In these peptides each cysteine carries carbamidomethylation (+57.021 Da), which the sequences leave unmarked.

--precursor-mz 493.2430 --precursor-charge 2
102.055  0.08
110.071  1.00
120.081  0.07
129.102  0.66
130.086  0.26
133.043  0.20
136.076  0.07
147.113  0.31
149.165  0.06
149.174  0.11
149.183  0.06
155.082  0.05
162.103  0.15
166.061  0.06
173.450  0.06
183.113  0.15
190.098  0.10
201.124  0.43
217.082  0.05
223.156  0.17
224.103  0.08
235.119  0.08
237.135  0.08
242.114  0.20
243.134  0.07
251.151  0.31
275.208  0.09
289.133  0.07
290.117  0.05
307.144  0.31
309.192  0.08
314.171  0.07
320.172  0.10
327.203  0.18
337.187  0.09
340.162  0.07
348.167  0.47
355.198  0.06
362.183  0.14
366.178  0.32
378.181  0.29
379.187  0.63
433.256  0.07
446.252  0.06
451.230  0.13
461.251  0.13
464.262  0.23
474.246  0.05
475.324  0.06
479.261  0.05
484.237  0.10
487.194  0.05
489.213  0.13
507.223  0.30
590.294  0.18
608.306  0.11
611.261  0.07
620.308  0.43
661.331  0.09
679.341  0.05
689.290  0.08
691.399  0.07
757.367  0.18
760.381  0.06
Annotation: 147.113 [y1 +K], 307.144 [y2 +C], 378.181 [y3 +A], 507.223 [y4 +E], 620.308 [y5 +L], 757.367 [y6 +H], 379.187 [y6^2], 366.178 [b3 +EVH], 479.261 [b4 +L], 608.306 [b5 +E], 679.341 [b6 +A], 129.102 [y1-H2O], 130.086 [y1-NH3], 289.133 [y2-H2O], 290.117 [y2-NH3], 489.213 [y4-H2O], 348.167 [b3-H2O], 461.251 [b4-H2O], 590.294 [b5-H2O], 661.331 [b6-H2O], 102.055 [a1], 201.124 [a2], 484.237 [precursor-H2O^2], 223.156 [HL-CO internal], 237.135 [VH internal], 243.134 [LE internal], 251.151 [HL internal], 314.171 [LEA internal], 451.230 [HLEA internal], 110.071 [imm H], 133.043 [imm C(cam)]
Leading candidate: EVHLEACK, confident, 99%
Mods: only the fixed ones
Calculated mass: 984.4699 Da
Matched intensity: 72%
Bonds covered: 6 of 7
Source protein: Xaa-Pro aminopeptidase (pepP, D5REJ1)
Residues whose order the peaks leave open: E1-V2
Probable second peptide in the scan: TTHYGEVSETVKK (3+, m/z 493.59): 275.208 [y2], 340.162 [b3], 475.324 [y4], 689.290 [b6], 691.399 [y6]

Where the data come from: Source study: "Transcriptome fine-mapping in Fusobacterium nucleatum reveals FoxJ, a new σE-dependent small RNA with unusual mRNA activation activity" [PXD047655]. The sample material stems from Fusobacterium nucleatum subsp. nucleatum ATCC 23726. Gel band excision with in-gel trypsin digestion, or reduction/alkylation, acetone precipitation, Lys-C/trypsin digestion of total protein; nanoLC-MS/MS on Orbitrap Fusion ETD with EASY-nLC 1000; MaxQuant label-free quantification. Sample details: strain: ATCC 23726; material: cells; genome: NZ_CP028109.1. The proteins were cleaved with trypsin. Spectra were recorded on Orbitrap Fusion using HCD fragmentation.